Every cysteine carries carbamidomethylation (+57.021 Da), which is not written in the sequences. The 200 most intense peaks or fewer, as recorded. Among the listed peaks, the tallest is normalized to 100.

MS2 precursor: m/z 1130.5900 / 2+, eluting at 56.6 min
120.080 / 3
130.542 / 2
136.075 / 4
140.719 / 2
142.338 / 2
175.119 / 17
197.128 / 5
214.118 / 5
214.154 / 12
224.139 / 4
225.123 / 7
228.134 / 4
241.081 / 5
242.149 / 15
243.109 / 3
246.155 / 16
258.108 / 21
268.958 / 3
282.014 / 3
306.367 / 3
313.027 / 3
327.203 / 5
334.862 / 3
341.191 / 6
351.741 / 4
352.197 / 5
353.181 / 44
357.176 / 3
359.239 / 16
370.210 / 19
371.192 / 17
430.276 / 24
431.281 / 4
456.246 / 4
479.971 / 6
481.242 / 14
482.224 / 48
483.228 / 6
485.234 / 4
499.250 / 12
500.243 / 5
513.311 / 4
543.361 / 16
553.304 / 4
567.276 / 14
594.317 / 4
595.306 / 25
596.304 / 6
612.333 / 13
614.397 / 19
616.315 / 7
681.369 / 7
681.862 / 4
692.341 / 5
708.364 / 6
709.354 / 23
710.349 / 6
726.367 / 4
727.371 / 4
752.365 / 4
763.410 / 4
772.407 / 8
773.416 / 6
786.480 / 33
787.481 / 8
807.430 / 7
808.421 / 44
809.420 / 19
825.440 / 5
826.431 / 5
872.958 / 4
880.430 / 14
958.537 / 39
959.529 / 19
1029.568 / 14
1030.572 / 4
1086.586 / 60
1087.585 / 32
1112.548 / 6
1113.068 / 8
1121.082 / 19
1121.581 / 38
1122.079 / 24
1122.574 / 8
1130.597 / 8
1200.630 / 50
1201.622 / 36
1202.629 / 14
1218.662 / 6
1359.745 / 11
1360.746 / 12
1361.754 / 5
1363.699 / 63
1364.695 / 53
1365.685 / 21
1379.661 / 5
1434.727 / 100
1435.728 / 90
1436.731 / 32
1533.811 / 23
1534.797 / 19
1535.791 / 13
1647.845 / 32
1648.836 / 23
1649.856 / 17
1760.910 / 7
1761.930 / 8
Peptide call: QLQELNVAYNGAGDTAALALAR via the M+1 peak (prob. 90%)
Chemical formula: C97H159N29O33
Intensity explained: 78%
Protein match: NLR family member X1 (NLRX1, Q86UT6)
Location: 836-857
What each peak is: {"136.075": "immonium Y", "175.119": "y1", "214.118": "internal NV", "214.154": "a2", "224.139": "b2-H2O", "225.123": "b2-NH3", "228.134": "internal LN", "242.149": "b2", "243.109": "internal NGA", "246.155": "y2", "258.108": "internal QE", "327.203": "internal LNV", "352.197": "b3-H2O", "353.181": "b3-NH3", "357.176": "internal ELN", "359.239": "y3", "370.210": "b3", "371.192": "internal LQE", "430.276": "y4", "431.281": "y4 iso1", "456.246": "internal ELNV", "481.242": "b4-H2O", "482.224": "b4-NH3", "483.228": "b4-NH3 iso1", "485.234": "internal QELN", "499.250": "b4", "543.361": "y5", "594.317": "b5-H2O", "595.306": "b5-NH3", "596.304": "b5-NH3 iso1", "612.333": "b5", "614.397": "y6", "708.364": "b6-H2O", "709.354": "b6-NH3", "786.480": "y8", "787.481": "y8 iso1", "807.430": "b7-H2O", "808.421": "b7-NH3", "809.420": "b7-NH3 iso1", "825.440": "b7", "958.537": "y10", "1029.568": "y11", "1030.572": "y11 iso1", "1086.586": "y12", "1087.585": "y12 iso1", "1121.082": "p-H2O++", "1121.581": "p-NH3++", "1122.079": "p-NH3++ iso1", "1122.574": "p-NH3++ iso2", "1200.630": "y13", "1363.699": "y14", "1364.695": "y14 iso1", "1434.727": "y15", "1435.728": "y15 iso1", "1436.731": "y15 iso2", "1533.811": "y16", "1647.845": "y17", "1648.836": "y17 iso1", "1760.910": "y18"}

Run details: Taxonomy: Homo sapiens. Digested with trypsin. Fragment ions were generated by HCD.